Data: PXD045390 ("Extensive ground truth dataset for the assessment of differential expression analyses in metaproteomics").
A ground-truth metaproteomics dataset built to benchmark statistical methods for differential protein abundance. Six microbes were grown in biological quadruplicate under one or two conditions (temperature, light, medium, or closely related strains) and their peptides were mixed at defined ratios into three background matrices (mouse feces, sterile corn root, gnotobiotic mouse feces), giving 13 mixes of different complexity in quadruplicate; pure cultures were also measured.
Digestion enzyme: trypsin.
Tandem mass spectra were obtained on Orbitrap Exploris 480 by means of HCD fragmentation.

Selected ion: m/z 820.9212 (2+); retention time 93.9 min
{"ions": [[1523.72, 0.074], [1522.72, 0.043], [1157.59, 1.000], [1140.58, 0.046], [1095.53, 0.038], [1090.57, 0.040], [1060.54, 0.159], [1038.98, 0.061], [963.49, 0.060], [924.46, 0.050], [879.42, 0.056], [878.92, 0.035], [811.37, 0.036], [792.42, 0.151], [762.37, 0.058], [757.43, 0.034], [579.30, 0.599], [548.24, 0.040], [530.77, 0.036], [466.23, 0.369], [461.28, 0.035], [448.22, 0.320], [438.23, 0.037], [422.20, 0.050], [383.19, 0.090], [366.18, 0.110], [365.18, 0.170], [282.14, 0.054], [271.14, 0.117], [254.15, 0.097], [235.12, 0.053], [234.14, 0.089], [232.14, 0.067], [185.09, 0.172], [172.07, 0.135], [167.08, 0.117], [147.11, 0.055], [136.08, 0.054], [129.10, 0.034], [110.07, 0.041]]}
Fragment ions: y(1) +K at 147.11 | y(2) +S at 234.14 | y(7) at 792.42 | y(9) +GN at 963.49 | y(10) +P at 1060.54 | y(10)++ at 530.77 | y(11) +P at 1157.59 | y(11)++ at 579.30 | b(3) +(pyro)-QGI at 282.14 | b(4) +T at 383.19 | y(1)-H2O at 129.10 | b(4)-H2O at 365.18 | b(5)-H2O at 466.23 | a(3) at 254.15 | internal GN at 172.07 | internal PPGN at 366.18 | imm Y at 136.08
Suggested sequence: (pyro)-QGITTPPGNPAYNISK, 0.99
Molecular formula: C73H113N19O24
Precursor error: +4.4 ppm
Explained intensity: 67%
Bond coverage: 8 of 15
Measured neutral mass: 1639.828 Da
Residues the ladder does not order: Q1-I3, G8-N9, P10-I14